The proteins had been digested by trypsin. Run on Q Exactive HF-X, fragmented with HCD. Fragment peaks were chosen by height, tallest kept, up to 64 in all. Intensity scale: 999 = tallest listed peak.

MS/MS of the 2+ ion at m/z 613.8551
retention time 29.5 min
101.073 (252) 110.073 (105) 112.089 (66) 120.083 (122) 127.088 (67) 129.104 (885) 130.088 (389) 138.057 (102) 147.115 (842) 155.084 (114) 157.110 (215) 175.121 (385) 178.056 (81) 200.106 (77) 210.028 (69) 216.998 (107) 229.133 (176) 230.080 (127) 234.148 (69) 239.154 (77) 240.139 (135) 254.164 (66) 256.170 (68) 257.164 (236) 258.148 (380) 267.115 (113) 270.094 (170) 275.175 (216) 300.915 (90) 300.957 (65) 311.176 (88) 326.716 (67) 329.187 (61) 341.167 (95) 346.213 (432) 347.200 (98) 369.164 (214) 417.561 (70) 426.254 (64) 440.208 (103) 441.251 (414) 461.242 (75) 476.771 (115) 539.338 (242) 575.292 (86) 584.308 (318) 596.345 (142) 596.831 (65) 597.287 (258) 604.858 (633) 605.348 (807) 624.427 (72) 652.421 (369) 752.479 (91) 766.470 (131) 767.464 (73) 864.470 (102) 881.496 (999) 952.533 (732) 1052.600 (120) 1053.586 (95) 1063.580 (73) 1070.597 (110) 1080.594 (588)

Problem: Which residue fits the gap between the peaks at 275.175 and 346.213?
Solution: The two peaks differ by 71.038; this matches alanine (A), residue mass 71.037.

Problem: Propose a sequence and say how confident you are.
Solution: RPTALINDAQK
Confidence: 99%

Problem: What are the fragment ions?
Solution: [(147.115, "y1 +K"), (275.175, "y2 +Q"), (346.213, "y3 +A"), (461.242, "y4 +D"), (575.292, "y5 +N"), (1070.597, "y10"), (254.164, "b2 +RP"), (426.254, "b4 +TA"), (539.338, "b5 +L"), (652.421, "b6 +I"), (326.716, "b6 2+"), (766.470, "b7 +N"), (881.496, "b8 +D"), (441.251, "b8 2+"), (952.533, "b9 +A"), (476.771, "b9 2+"), (1080.594, "b10 +Q"), (129.104, "y1-H2O"), (130.088, "y1-NH3"), (257.164, "y2-H2O"), (258.148, "y2-NH3"), (329.187, "y3-NH3"), (864.470, "b8-NH3"), (624.427, "a6"), (1052.600, "a10"), (200.106, "int(AQ)"), (230.080, "int(ND)"), (101.073, "immonium Q"), (112.089, "immonium R-NH3")]

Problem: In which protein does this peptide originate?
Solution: DUF2075 domain-containing protein (KII88_03155, A0AB35FY09, Leuconostoc gelidum), residues 100 to 110 (other genes whose proteins hold it: 2).

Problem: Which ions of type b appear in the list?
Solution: b2, b4, b5, b6, b7, b8, b9 and b10.

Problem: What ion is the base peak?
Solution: The ion observed at m/z 881.496 is b8. It represents the first 8 residues (RPTALIND), charge 1+.

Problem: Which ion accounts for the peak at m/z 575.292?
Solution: The signal at m/z 575.292 is annotated y5: the last 5 residues (NDAQK), charge 1+.